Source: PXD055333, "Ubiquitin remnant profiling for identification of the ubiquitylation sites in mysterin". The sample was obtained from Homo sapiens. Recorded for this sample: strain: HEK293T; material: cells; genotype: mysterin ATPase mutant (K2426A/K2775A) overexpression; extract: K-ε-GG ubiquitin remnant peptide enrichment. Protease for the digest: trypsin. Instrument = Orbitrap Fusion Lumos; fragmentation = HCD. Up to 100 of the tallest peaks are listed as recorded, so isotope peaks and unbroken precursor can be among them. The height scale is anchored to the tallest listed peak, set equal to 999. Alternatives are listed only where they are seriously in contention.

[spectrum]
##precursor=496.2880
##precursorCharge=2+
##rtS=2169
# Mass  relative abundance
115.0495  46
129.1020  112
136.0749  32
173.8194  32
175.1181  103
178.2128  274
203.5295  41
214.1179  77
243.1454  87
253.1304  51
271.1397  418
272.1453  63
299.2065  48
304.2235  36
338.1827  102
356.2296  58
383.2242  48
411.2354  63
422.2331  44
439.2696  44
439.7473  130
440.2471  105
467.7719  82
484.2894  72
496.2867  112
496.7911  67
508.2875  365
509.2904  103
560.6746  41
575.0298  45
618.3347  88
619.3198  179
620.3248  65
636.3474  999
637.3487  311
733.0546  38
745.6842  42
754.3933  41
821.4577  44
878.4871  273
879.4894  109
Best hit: LK(+114.04)QGLYR
Certainty: 0.99
Modifications: a diglycine remnant of ubiquitin on K2 | Elemental formula: C44H74N14O12 | Precursor mass error: +0.4 ppm | Explained intensity: 63%
Interpreted peaks: 636.3474 [y5], 508.2875 [y4], 637.3487 [y5 iso1], 878.4871 [y6], 619.3198 [y5-NH3], 439.7473 [y6^2], 496.2867 [p^2], 879.4894 [y6 iso1], 440.2471 [y6^2 iso1], 175.1181 [y1], 509.2904 [y4 iso1], 338.1827 [y2], 484.2894 [b3], 496.7911 [p^2 iso1], 620.3248 [y5-NH3 iso1], 356.2296 [b2], 136.0749 [immonium Y]